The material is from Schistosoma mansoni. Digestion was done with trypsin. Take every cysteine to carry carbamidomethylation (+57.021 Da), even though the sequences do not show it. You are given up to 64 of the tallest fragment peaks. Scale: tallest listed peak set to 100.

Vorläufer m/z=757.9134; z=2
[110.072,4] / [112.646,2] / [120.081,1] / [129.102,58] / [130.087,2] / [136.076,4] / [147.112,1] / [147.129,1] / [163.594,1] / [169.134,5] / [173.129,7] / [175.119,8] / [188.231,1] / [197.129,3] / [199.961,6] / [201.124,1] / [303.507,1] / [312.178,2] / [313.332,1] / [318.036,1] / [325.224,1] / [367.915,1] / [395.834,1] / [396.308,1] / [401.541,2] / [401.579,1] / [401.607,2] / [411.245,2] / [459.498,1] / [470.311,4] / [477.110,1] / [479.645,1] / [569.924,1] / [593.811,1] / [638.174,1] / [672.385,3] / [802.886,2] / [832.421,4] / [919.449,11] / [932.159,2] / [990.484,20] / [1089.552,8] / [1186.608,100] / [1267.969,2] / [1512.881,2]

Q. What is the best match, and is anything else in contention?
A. SLKPVASCAMPVVR (99%)

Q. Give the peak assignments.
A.
  175.12 y1+
  470.31 y4+
  672.39 y6+
  832.42 y7+
  919.45 y8+
  990.48 y9+
  1089.55 y10+
  1186.61 y11+
  593.81 y11++
  201.12 b2+
  173.13 a2+
  169.13 internal-PV-CO
  197.13 internal-PV
  325.22 internal-KPV

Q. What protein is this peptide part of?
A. NADH-ubiquinone oxidoreductase 75 kDa subunit, mitochondrial (A0A3Q0KEP5), residues 120 to 133.